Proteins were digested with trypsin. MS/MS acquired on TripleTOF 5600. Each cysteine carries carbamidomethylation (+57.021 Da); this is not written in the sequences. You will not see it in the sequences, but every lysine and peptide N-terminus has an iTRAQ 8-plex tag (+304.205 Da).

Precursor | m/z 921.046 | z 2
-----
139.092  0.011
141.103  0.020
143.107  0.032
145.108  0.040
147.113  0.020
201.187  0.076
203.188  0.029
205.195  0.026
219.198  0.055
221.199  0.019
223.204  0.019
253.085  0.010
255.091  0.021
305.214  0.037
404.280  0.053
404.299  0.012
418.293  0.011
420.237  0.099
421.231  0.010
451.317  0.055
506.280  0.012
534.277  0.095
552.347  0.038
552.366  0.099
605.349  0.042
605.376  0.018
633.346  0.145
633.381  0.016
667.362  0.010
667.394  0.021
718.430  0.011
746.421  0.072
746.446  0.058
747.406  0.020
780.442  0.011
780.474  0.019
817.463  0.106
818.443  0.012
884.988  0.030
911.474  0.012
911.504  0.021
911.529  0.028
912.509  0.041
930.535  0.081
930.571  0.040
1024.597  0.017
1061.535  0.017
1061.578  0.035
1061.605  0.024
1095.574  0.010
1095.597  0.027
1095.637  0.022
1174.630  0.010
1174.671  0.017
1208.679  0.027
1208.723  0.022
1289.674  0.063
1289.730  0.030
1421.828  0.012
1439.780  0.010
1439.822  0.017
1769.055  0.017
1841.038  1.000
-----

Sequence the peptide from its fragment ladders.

Neutral mass 1840.077 Da (precursor m/z 921.046, 2+).

The y ladder begins at 19.018 (water plus a proton) and is read from the C-terminus:
y1 451.317: +432.299 = K(+304.21)
y2 552.366: +101.049 = T
y3 667.394: +115.028 = D
y4 780.474: +113.080 = L/I
y5 911.529: +131.055 = M
y6 1024.597: +113.068 = L/I
y7 1095.637: +71.040 = A
y8 1208.723: +113.086 = L/I
y10 1421.828: +213.105 = possibly G + R, or N + V
What remains between the final y ion and the whole peptide (MH+)? 419.26 = D with the terminal +304.21

b ions in order from the N-terminus, measured from a proton (1.007):
b1 420.237: +419.230 = D with the terminal +304.21
b2 534.277: +114.040 = N
b3 633.346: +99.069 = V
b4 746.446: +113.100 = L/I
b6 930.571: +184.125 = possibly A + L/I
b7 1061.605: +131.034 = M
b8 1174.671: +113.066 = L/I
Delta (MH+ - H2O - last b): 648.40 = a gap of unknown composition

For the matched peptide, DNVIAIMLDTK, the calculated mass is 1840.059 Da. Telling L from I takes more than these masses.

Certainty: 99%
Interpreted peaks:
| m/z | ion |
|---|---|
| 451.317 | y1+ +K |
| 552.366 | y2+ +T |
| 667.394 | y3+ +D |
| 780.474 | y4+ +L |
| 911.529 | y5+ +M |
| 1024.597 | y6+ +I |
| 1095.637 | y7+ +A |
| 1208.723 | y8+ +I |
| 1421.828 | y10+ +NV |
| 420.237 | b1+ +D |
| 534.277 | b2+ +N |
| 633.346 | b3+ +V |
| 746.446 | b4+ +I |
| 817.463 | b5+ +A |
| 930.571 | b6+ +I |
| 1061.605 | b7+ +M |
| 1174.671 | b8+ +L |
| 1289.730 | b9+ +D |
| 506.280 | a2+ |
| 605.349 | a3+ |
| 912.509 | precursor-NH3++ |
| 305.214 | tag ion |